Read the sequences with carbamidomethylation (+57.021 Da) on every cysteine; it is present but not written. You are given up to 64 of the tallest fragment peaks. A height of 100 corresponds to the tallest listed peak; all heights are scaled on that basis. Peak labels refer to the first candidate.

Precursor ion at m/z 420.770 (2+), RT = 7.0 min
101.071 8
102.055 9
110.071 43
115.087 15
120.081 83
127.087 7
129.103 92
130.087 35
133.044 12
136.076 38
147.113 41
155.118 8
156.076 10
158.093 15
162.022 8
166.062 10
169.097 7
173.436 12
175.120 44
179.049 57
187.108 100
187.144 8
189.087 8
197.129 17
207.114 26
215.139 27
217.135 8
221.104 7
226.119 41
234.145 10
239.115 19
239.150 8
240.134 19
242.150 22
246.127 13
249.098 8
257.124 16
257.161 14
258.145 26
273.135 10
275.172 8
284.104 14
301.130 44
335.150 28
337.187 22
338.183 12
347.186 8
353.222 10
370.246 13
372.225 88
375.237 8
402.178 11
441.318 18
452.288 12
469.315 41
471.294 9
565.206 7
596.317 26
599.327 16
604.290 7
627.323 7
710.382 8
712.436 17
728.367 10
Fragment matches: 147.113 = y1 +K; 275.172 = y2 +Q; 372.225 = y3 +P; 471.294 = y4 +V; 712.436 = y7 +GAI; 257.161 = b3 +KGA; 370.246 = b4 +I; 469.315 = b5 +V; 129.103 = y1-H2O; 130.087 = y1-NH3; 258.145 = y2-NH3; 169.097 = b2-NH3; 239.150 = b3-H2O; 240.134 = b3-NH3; 353.222 = b4-NH3; 452.288 = b5-NH3; 441.318 = a5; 242.150 = int GAI; 101.071 = Q immonium
Rank 1: KGAIVPQK (99%)
Elemental formula: C38H69N11O10 | Theoretical neutral mass: 839.5229 Da | Bond coverage: 6 of 7 | Measured neutral mass: 839.525 Da | Residues the ladder does not order: G2-A3

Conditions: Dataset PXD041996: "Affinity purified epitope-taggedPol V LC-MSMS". The origin of the sample is Arabidopsis thaliana. Experimental condition: strain: T87 cell line; material: cultured cells; genotype: stably expressing 3xFLAG-10xHis-NRPE1 and GFP; extract: anti-FLAG affinity purified Pol V complex; medium: JPL3 medium. Proteolysis was carried out with trypsin. Note that the data were acquired on Q Exactive with HCD fragmentation.